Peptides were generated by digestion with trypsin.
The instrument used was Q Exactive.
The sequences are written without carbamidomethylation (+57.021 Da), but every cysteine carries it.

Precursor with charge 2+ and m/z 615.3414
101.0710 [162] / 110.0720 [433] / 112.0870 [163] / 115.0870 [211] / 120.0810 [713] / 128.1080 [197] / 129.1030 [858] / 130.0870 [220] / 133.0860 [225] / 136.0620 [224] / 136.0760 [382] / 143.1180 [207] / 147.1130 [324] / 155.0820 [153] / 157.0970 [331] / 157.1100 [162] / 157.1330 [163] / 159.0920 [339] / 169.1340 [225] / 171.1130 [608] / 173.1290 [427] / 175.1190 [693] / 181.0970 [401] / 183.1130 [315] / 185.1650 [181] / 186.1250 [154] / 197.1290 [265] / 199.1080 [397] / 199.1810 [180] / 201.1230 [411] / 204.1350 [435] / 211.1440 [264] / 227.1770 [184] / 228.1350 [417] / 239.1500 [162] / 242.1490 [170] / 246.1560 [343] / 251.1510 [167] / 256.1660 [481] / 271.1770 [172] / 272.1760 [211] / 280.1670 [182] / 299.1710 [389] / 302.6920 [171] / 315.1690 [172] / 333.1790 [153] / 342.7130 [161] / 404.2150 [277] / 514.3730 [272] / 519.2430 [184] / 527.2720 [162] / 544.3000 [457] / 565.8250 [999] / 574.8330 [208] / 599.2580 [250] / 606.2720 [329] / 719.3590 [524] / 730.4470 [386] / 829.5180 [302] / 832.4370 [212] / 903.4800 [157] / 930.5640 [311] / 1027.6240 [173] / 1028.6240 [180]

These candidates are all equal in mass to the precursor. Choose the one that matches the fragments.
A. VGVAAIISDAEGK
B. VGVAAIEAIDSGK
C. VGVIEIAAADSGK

A. Number of matched b and y ions: 11 for A, 7 for B and 4 for C.

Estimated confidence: 0.99
Peaks accounted for: 147.11 [y1 +K], 204.14 [y2 +G], 333.18 [y3 +E], 404.22 [y4 +A], 519.24 [y5 +D], 606.27 [y6 +S], 719.36 [y7 +I], 832.44 [y8 +I], 903.48 [y9 +A], 157.10 [b2 +VG], 256.17 [b3 +V], 130.09 [y1-NH3], 186.13 [y2-H2O], 315.17 [y3-H2O], 129.10 [a2], 228.14 [internal GVA], 242.15 [internal VAA], 299.17 [internal GVAA]